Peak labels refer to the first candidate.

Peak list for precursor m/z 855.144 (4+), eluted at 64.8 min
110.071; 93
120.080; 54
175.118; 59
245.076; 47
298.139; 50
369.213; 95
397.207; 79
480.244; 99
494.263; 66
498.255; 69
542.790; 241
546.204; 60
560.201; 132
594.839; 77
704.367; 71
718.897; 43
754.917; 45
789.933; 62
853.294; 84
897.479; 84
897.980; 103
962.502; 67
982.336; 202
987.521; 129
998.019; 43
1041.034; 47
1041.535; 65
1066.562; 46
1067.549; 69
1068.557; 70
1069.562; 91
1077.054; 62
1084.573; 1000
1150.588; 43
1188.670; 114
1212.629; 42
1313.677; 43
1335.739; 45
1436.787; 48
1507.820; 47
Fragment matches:
mz,ion
982.34,b8
560.20,b9^2
1188.67,y8
897.98,y15^2 M+1
110.07,imm H
853.29,b7
897.48,y15^2
594.84,y8^2
1067.55,y19-18^2
1041.54,y18^2 M+1
789.93,y12^2
175.12,y1
120.08,imm F
1436.79,y10
1041.03,y18^2
1507.82,y11
1335.74,y9
718.90,y10^2
Peptide call: (+42.01)-ADEQHDDEHFASAESGAAATFPK(+229.16)QC(+57.02)SALR
Posterior probability: 0.90
Mods: acetylation on the N-terminus, a TMT 6/10/11-plex tag on K23 and carbamidomethylation on C25 | Chemical formula: C141[13C]4H218N41[15N]O52S | Theoretical neutral mass: 3416.5531 Da | Matched intensity: 36% | Cleavages seen: 11 of 28 | Protein match: Eukaryotic translation initiation factor 5A (A0A0K0D311) | Location: 2-30

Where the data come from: Species in the dataset: Canis lupus familiaris and Angiostrongylus vasorum. Recorded for this sample: material: serum; health: healthy; tmt channels: Angiostrongylus vasorum ESP-treated and PBS control, 5 dogs each; extract: post-polymer N-terminal peptides (TAILS). The protein sample was treated with trypsin for digestion. Data were collected with HCD fragmentation on Orbitrap Fusion Lumos.